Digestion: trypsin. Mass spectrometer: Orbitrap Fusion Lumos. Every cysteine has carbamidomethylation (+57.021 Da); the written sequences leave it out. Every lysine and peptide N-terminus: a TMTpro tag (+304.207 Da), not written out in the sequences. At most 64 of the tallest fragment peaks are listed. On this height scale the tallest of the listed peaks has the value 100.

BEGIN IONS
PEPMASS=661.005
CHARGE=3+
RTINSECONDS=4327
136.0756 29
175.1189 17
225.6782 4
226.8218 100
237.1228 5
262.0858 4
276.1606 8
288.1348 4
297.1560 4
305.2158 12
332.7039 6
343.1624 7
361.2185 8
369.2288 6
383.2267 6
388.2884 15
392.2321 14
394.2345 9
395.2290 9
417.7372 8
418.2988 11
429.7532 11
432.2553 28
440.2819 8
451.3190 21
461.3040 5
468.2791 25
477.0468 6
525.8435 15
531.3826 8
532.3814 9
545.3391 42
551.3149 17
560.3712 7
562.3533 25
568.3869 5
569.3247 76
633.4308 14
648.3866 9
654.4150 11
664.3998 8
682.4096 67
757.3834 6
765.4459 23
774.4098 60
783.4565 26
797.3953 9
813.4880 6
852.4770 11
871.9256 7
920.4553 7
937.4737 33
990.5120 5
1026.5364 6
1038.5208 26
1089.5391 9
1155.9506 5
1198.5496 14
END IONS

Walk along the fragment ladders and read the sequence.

The precursor sits at m/z 661.005 with charge 3+, so the neutral mass is 1979.993 Da.

The y ions, taken from the C-terminus, build up from water plus a proton (19.018):
y1 175.1189: +156.1011 = R
y3 361.2185: +186.0996 = tentatively S + V, order unknown
y4 432.2553: +71.0368 = A
y5 545.3391: +113.0838 = L/I
y7 774.4098: +229.0707 = tentatively D + N, order unknown
y8 937.4737: +163.0639 = Y
y9 1038.5208: +101.0471 = T
y10 1198.5496: +160.0288 = C(+57.02)
Last y -> MH+ (whole peptide): 782.45 = a stretch of undetermined residues

b fragments, read from the N-terminus, starting with one proton (1.007):
b1 468.2791: +467.2718 = Y with the terminal +304.21
b2 569.3247: +101.0456 = T
b3 682.4096: +113.0849 = L/I
b4 783.4565: +101.0469 = T

Partial sequence: YTLTCTY<gap 229.0707>LA<gap 186.0996>R. Leu and Ile weigh the same, so both are written L.

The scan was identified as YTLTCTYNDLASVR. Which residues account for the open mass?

ND accounts for the 229.0707 gap (calc. 229.070).
SV accounts for the 186.0996 gap (calc. 186.100).
Peptide mass: 1979.995 Da (calculated).

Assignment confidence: near certain
Ions assigned:
Imm-Y	136.0756
y1	175.1189
TC internal	262.0858
tag ion	305.2158
NDL internal	343.1624
y3	361.2185
y4	432.2553
a1	440.2819
b1	468.2791
y5	545.3391
b2-H2O	551.3149
b2	569.3247
a3	654.4150
b3-H2O	664.3998
b3	682.4096
b4-H2O	765.4459
y7	774.4098
b4	783.4565
y8-NH3	920.4553
y8	937.4737
y9	1038.5208
y10	1198.5496